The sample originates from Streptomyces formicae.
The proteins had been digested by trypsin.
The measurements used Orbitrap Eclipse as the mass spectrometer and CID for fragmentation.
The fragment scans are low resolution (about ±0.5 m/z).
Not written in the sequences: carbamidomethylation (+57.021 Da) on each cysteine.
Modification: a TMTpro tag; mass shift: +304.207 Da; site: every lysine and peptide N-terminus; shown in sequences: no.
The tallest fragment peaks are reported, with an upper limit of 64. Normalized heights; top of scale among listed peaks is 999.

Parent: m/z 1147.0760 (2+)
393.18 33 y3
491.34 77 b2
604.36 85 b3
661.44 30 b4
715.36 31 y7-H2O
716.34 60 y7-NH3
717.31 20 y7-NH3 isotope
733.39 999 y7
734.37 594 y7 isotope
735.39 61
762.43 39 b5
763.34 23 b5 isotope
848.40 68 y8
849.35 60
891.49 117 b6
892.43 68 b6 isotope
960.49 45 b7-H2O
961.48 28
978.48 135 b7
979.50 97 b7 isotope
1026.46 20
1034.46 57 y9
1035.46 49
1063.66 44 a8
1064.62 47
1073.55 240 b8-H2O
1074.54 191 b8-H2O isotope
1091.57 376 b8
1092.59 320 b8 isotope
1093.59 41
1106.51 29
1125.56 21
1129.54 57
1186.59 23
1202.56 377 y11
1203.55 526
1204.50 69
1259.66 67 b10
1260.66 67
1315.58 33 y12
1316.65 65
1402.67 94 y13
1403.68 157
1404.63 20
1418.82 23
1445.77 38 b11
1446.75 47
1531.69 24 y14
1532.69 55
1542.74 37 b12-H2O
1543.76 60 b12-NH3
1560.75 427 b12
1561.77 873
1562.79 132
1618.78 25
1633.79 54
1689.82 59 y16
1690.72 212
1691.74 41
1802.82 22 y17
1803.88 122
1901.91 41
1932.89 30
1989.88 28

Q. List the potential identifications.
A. GEIGTESLPAWDGPGEAFR - 99%